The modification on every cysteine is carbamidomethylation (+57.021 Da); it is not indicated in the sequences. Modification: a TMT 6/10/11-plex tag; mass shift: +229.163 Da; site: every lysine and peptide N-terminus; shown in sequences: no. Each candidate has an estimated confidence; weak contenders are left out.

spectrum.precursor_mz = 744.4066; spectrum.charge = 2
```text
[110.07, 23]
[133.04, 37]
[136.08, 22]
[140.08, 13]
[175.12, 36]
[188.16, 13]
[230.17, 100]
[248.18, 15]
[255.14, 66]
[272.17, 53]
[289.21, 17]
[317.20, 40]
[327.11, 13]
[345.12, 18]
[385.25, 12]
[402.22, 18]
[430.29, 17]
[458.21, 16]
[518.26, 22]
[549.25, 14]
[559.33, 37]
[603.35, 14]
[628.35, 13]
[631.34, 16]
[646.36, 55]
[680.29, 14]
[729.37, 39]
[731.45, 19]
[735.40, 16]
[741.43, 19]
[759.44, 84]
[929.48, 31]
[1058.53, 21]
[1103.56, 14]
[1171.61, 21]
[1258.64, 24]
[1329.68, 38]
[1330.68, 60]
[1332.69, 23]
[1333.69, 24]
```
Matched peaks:
ion	m/z
cleaved tag	230.17
b5	759.44
y2-17	255.14
b4	646.36
y2	272.17
b1	317.20
y6	729.37
b3	559.33
imm C(cam)	133.04
y1	175.12
y8	929.48
y10	1171.61
y9	1058.53
b5-18	741.43
a5	731.45
int. PSC	345.12
b2	430.29
a1	289.21
int. LPSC	458.21
prec-18^2+	735.40
b8	1103.56
b4-18	628.35
int. PSC-18	327.11
y3	385.25
Hits:
* SLESLPSCLPR, 99%
PTMs: only the fixed ones
Intensity explained: 69%
Bonds covered: 8 of 10
Source protein: Leucine-rich repeat neuronal protein 4 (Lrrn4, P59383)
Location: 72-82
Species: Mus musculus
Order not fixed by the main ion series: P6-C8

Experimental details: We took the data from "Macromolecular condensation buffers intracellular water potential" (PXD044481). Sample species: Mus musculus. Conditions of this sample: material: primary lung fibroblasts; tmt channels: control, hypoosmotic, hyperosmotic, low temperature, high temperature (duplicates) mixed in one run. Proteolytic enzyme: trypsin. Instrument used: Q Exactive. Fragmentation used: HCD.